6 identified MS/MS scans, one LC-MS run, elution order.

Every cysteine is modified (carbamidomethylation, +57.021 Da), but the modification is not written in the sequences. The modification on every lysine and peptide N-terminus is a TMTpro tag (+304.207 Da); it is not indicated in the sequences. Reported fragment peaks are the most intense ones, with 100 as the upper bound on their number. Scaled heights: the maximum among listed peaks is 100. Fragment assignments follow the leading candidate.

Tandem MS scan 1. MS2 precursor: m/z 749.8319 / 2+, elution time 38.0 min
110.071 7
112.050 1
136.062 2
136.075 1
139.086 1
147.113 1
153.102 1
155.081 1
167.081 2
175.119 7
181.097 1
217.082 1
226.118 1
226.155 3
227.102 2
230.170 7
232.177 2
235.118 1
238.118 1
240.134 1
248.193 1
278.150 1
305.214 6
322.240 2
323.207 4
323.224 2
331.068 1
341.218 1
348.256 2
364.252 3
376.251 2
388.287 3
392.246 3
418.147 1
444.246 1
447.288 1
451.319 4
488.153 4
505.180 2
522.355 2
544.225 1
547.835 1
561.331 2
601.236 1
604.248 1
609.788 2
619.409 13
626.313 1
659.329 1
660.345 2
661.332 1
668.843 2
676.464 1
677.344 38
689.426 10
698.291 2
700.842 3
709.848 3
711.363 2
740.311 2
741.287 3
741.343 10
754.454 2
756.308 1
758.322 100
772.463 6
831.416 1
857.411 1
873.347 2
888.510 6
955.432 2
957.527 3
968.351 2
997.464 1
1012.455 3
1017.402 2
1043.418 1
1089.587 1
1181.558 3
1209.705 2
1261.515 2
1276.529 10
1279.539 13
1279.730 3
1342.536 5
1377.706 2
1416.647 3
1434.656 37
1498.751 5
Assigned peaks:
y1 +R 175.12
y2 +Y[+79.9663] 418.15
y3 +S 505.18
y4 +V 604.25
y6 +PG 758.32
y7 +D 873.35
b1 +S 392.25
b3 +M[+15.9949]S 626.31
b4 +D 741.34
y3-NH3 488.15
y6-H2O 740.31
y9-CH4SO 1043.42
b4-CH4SO 677.34
b6-CH4SO 831.42
a1 364.25
p-H3PO4^2 700.84
imm(Y) 136.08
intact tag 305.21
Match: SM[+15.9949]SDPGVSY[+79.9663]R
How sure: high
Competing matches: none
Mods: oxidation on M2 and phosphorylation on Y9
Molecular formula: C53[13C]7H97N14[15N]2O24PS
Mass error: -0.2 ppm

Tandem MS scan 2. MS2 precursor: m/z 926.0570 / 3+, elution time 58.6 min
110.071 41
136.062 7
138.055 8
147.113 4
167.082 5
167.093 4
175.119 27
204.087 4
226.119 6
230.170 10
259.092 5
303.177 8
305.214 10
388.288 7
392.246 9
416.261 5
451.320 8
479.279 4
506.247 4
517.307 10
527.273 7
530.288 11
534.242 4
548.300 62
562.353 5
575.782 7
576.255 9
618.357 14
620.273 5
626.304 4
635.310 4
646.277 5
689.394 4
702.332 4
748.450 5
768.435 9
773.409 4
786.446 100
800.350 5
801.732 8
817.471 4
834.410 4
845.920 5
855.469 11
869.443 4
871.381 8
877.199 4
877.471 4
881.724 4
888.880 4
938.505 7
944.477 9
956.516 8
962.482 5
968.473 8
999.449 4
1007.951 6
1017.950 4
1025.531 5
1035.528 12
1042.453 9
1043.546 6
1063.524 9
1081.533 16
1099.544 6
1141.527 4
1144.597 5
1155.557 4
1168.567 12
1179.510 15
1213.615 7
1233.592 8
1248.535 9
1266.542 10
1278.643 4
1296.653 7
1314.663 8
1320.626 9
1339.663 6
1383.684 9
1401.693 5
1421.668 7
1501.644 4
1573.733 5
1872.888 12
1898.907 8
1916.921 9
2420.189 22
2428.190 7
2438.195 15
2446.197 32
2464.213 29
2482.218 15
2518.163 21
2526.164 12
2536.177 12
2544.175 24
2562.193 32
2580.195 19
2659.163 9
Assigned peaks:
y1 +R 175.12
y2 +Q 303.18
y3 +L 416.26
y4 +T 517.31
y5 +T 618.36
y6 +A 689.39
y7 +P 786.45
y10 +STS[+79.9663] 1141.53
b1 +S 392.25
b2 +S 479.28
b3 +S[+79.9663] 646.28
b5 +PG 800.35
b6 +A 871.38
b9 +GGG 1042.45
b10 +H 1179.51
b11 +S 1266.54
y7-H2O 768.44
y8-H3PO4 855.47
y9-H3PO4 956.52
y10-H3PO4 1043.55
y11-H3PO4 1144.60
b3-H3PO4 548.30
b6-H3PO4 773.41
b9-H3PO4 944.48
b10-H3PO4 1081.53
b11-H3PO4 1168.57
b11-H2O 1248.54
internal-PGA 226.12
imm(H) 110.07
intact tag 305.21
Match: SSS[+79.9663]PGAGGGHST[+79.9663]STSTS[+79.9663]PATTLQR
How sure: fairly high
Competing matches: SSS[+79.9663]PGAGGGHSTS[+79.9663]TS[+79.9663]TSPATTLQR - very low
Mods: phosphorylation on S3, phosphorylation on T12 and phosphorylation on S17
Molecular formula: C96[13C]7H174N31[15N]2O50P3
Mass error: +0.6 ppm
Taxon: Rattus norvegicus

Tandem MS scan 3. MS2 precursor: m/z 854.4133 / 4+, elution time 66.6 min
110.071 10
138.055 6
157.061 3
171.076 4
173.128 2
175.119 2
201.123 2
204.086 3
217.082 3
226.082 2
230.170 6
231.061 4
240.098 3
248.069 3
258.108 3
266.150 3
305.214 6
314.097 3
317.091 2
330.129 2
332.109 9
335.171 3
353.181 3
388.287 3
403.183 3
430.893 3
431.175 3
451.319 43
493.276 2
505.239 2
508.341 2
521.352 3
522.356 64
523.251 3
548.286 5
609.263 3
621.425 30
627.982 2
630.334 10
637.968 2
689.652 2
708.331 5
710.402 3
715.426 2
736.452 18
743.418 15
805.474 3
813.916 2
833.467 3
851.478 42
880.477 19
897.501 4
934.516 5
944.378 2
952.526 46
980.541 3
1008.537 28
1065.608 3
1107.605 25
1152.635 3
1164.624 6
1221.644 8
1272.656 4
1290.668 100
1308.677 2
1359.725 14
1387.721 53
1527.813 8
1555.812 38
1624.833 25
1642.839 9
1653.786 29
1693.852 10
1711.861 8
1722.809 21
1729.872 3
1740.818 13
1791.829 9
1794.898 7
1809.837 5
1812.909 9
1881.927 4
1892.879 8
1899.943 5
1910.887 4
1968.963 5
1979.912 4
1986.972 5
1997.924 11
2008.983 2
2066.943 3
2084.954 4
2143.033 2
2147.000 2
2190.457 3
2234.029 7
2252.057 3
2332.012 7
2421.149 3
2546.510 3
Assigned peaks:
y1 +K 451.32
y2 +A 522.36
y3 +V 621.43
y4 +D 736.45
y5 +N[+0.9840] 851.48
y6 +T 952.53
y7 +L 1065.61
y8 +S 1152.64
b2 +GM 493.28
b3 +H 630.33
b4 +I 743.42
b5 +H 880.48
b6 +Q 1008.54
b7 +V 1107.61
b8 +G 1164.62
b9 +G 1221.64
b10 +S 1308.68
b14 1740.82
y5-H2O 833.47
y6-H2O 934.52
y17-H3PO4 2008.98
b10-H2O 1290.67
b11-H2O 1387.72
b13-H2O 1555.81
b14-H3PO4 1642.84
b14-H2O 1722.81
b15-H3PO4 1729.87
b15-H2O 1809.84
b16-H2O 1910.89
b17-H2O 1997.92
b18-H2O 2084.95
b20-H3PO4 2252.06
b20-H2O 2332.01
a4 715.43
a6 980.54
internal-SL-CO 173.13
internal-SL 201.12
internal-TN[+0.9840] 217.08
internal-N[+0.9840]D 231.06
internal-SC 248.07
internal-PPA 266.15
internal-TN[+0.9840]D-H2O 314.10
internal-N[+0.9840]DV 330.13
internal-TN[+0.9840]D 332.11
internal-SPPA 353.18
internal-TN[+0.9840]DV 431.18
imm(H) 110.07
intact tag 305.21
Match: GMHIHQVGGSPPAS[+79.9663]STSSCSLTN[+0.9840]DVAK
How sure: fairly high
Competing matches: none
Mods: phosphorylation on S14 and deamidation on N23
Molecular formula: C127[13C]14H231N36[15N]4O51PS2
Mass error: -0.0 ppm
Taxon: Rattus norvegicus

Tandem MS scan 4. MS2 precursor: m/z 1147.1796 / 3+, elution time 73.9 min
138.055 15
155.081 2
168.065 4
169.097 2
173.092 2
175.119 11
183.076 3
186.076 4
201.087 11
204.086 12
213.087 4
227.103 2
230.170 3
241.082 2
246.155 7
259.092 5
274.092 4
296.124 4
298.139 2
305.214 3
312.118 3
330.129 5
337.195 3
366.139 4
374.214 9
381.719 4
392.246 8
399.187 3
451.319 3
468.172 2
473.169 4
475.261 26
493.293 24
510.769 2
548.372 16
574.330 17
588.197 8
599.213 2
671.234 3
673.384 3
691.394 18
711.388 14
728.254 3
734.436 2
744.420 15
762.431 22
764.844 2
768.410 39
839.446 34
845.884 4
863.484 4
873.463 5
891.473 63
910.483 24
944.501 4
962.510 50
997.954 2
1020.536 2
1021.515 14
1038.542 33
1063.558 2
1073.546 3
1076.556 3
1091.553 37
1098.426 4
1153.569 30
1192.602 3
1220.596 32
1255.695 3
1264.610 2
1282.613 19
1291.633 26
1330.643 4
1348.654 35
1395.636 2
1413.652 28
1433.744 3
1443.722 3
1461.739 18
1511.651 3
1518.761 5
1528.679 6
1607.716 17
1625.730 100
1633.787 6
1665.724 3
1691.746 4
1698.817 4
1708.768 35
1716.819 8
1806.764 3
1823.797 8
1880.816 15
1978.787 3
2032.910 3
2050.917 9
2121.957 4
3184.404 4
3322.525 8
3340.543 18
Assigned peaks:
y1 +R 175.12
y2 +A 246.16
y3 +Q 374.21
y4 +T 475.26
y5 +V 574.33
y6 +H 711.39
y7 +G 768.41
y8 +A 839.45
y9 +A 910.48
y10 +Q 1038.54
y11 +D 1153.57
y12 +E 1282.61
y13 +M 1413.65
y14 +N[+0.9840] 1528.68
y14^2 764.84
y15 +P 1625.73
y18 +GDT[+79.9663] 1978.79
b1 +S 392.25
b2 +T 493.29
b4 +PT 691.39
b5 +A 762.43
b6 +E 891.47
b7 +A 962.51
b8 +E 1091.55
b9 +E 1220.60
b10 +A 1291.63
b11 +G 1348.65
b12 +I 1461.74
b13 +G 1518.76
b14 +D 1633.79
y10-H2O 1020.54
y10-NH3 1021.52
y10-H2O^2 510.77
y12-H2O 1264.61
y13-H2O 1395.64
y14-NH3 1511.65
y15-H2O 1607.72
y16-H3PO4 1708.77
y17-H3PO4 1823.80
y18-H3PO4 1880.82
y20-H3PO4 2050.92
y21-H3PO4 2121.96
b4-H2O 673.38
b5-H2O 744.42
b6-H2O 873.46
b7-H2O 944.50
b8-H2O 1073.55
b11-H2O 1330.64
b12-H2O 1443.72
b15-H3PO4 1716.82
a5 734.44
a8 1063.56
a9 1192.60
a12 1433.74
internal-TA-H2O 155.08
internal-TA 173.09
internal-AE-H2O 183.08
internal-AE 201.09
internal-PN[+0.9840] 213.09
internal-EE-H2O 241.08
internal-EE 259.09
internal-EAE-H2O 312.12
internal-EAE 330.13
internal-PTAE 399.19
internal-PN[+0.9840]ME 473.17
internal-PN[+0.9840]MED 588.20
intact tag 305.21
Match: STPTAEAEEAGIGDT[+79.9663]PN[+0.9840]MEDQAAGHVTQAR
How sure: fairly high
Competing matches: none
Mods: phosphorylation on T15 and deamidation on N17
Molecular formula: C131[13C]7H221N38[15N]2O58PS
Mass error: -1.1 ppm
Taxon: Rattus norvegicus

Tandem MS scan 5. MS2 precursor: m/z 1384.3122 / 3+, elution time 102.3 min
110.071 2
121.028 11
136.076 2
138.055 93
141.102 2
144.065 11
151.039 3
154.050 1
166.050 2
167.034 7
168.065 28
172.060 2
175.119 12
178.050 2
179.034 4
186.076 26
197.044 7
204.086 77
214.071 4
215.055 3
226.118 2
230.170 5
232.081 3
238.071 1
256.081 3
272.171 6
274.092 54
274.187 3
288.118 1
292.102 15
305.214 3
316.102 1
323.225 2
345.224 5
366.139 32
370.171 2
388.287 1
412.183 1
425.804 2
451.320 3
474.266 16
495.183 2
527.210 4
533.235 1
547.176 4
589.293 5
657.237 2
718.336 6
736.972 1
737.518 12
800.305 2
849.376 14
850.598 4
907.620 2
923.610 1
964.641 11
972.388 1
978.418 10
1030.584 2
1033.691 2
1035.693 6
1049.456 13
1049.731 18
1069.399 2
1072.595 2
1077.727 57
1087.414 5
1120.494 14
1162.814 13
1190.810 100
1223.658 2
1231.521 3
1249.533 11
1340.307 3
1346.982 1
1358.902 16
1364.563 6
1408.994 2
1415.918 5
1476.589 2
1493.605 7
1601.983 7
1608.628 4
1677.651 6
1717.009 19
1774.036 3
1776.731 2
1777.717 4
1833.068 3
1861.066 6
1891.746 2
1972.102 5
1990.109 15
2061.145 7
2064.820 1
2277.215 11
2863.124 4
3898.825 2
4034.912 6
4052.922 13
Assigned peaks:
y1 +R 175.12
y2 +V 274.19
y3 +A 345.22
y4 +E 474.27
y5 +D 589.29
y6 +E 718.34
y7 +M 849.38
y8 +E 978.42
y9 +A 1049.46
y10 +A 1120.49
y11 +E 1249.53
y12 +D 1364.56
y13 +E 1493.61
y14 +D 1608.63
b1 +K 737.52
b2 +L 850.60
b2^2 425.80
b3 +G 907.62
b4 +G 964.64
b5 +L 1077.73
b6 +L 1190.81
b8 +PA 1358.90
b9 +G 1415.92
b10^2 +G 736.97
b11 +E 1601.98
b12 +N[+0.9840] 1717.01
b13 +G 1774.04
b14 +S 1861.07
b15 +E 1990.11
b16 +A 2061.15
y11-H2O 1231.52
y13-NH3 1476.59
y15-H2O 1677.65
y16-H2O 1776.73
y16-NH3 1777.72
y17-H2O 1891.75
y28-H3PO4 2863.12
b15-H2O 1972.10
b17-H3PO4^2 1072.60
a5 1049.73
a6 1162.81
a14 1833.07
internal-PAG 226.12
internal-SEA 288.12
internal-PAGGE 412.18
internal-PAGGEN[+0.9840] 527.21
intact tag 305.21
Match: KLGGLLPAGGEN[+0.9840]GSEAT[+79.9663]DVSDEDEAAEMEDEAVR
How sure: fairly high
Competing matches: none
Mods: deamidation on N12 and phosphorylation on T17
Molecular formula: C156[13C]14H275N40[15N]4O71PS
Mass error: +1.9 ppm
Taxon: Rattus norvegicus

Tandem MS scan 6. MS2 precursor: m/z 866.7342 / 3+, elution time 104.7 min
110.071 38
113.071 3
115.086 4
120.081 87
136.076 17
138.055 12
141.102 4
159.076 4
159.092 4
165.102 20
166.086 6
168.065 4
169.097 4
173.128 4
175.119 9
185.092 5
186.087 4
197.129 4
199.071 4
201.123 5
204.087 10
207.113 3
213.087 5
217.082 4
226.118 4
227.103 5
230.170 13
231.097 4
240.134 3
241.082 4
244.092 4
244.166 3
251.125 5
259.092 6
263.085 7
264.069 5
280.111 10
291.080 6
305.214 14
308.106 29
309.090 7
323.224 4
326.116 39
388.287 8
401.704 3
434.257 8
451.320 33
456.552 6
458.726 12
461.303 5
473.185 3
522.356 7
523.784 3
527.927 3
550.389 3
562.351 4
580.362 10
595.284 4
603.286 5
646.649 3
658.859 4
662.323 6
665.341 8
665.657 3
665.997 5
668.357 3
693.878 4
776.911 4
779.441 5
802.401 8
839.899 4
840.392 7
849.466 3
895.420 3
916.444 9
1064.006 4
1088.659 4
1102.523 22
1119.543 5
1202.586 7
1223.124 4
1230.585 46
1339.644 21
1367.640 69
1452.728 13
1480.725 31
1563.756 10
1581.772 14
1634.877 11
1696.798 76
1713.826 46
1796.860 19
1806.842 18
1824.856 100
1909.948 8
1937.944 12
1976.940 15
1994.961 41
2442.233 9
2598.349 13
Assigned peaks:
y1 +F 166.09
y2 +C 326.12
y3 +F 473.19
b1 +E 434.26
b4 +GSS 665.34
b5 +H 802.40
b5^2 401.70
b6 +N 916.44
b6^2 458.73
b7 +W 1102.52
b8 +Q 1230.59
b9 +H 1367.64
b10 +I 1480.73
b11 +T 1581.77
b12 +D 1696.80
b13 +Q 1824.86
b14 +I 1937.94
b15 +G 1994.96
y2-H2O 308.11
b11-H2O 1563.76
b12-H2O^2 839.90
b12-NH3^2 840.39
b13-H2O 1806.84
b15-H2O 1976.94
a8 1202.59
a9 1339.64
a10 1452.73
a13 1796.86
a14 1909.95
internal-TD-H2O 199.07
internal-TD 217.08
internal-DQ 244.09
imm(H) 110.07
imm(F) 120.08
imm(W) 159.09
intact tag 305.21
Match: EGSSHNWQHITDQIGMFCF
How sure: high
Competing matches: none
Mods: only the fixed ones
Molecular formula: C108[13C]7H165N29[15N]2O34S2
Mass error: +2.1 ppm
Taxon: Rattus norvegicus

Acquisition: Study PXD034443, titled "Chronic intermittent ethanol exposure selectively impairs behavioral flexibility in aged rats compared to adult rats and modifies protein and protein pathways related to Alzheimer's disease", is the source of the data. This sample is of Rattus norvegicus origin. Conditions of this sample: material: hippocampus; time: young adult (8 weeks old at start); extract: phosphopeptide enrichment; tmt mix: ethanol gavage and water gavage rats; fraction: 3. The digesting enzyme was trypsin. MS/MS acquired on Q Exactive HF.